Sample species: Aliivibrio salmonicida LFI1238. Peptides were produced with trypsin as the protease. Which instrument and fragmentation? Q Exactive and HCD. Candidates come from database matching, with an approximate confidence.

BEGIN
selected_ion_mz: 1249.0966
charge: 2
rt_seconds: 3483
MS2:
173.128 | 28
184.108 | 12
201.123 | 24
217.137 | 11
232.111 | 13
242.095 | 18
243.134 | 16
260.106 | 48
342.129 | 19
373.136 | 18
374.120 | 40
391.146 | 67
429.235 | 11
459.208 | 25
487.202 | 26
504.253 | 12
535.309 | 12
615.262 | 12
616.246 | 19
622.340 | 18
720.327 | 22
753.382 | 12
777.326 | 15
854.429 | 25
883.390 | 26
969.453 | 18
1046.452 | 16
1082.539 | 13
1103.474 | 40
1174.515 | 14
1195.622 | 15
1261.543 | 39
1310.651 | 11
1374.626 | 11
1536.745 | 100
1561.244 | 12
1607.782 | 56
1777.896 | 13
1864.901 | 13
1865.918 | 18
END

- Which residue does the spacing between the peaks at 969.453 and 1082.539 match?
  Peak-to-peak difference 113.086; matches leucine or isoleucine (L/I), residue mass 113.084.

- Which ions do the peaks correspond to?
  535.309	y5+
622.340	y6+ +S
753.382	y7+ +M
854.429	y8+ +T
969.453	y9+ +D
1082.539	y10+ +L
1195.622	y11+ +L
1310.651	y12+ +D
1536.745	y14+ +PE
1607.782	y15+ +A
1777.896	y17+ +GI
260.106	b2+ +QM
391.146	b3+ +M
777.326	b7+
242.095	b2-H2O+
373.136	b3-H2O+
374.120	b3-NH3+
487.202	b4-NH3+
615.262	b5-H2O+
616.246	b5-NH3+
232.111	a2+
173.128	internal TV-CO
201.123	internal TV
243.134	internal IE
342.129	internal PED

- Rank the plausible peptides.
  QMMIESGIAPEDLLDTMSSTTVK, probability 99%

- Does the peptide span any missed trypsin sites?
  Zero.

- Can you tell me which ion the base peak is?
  m/z: 1536.745 | Ion: y14+ | Description: the last 14 residues (PEDLLDTMSSTTVK), charge 1+

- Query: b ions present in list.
  b2, b3 and b7.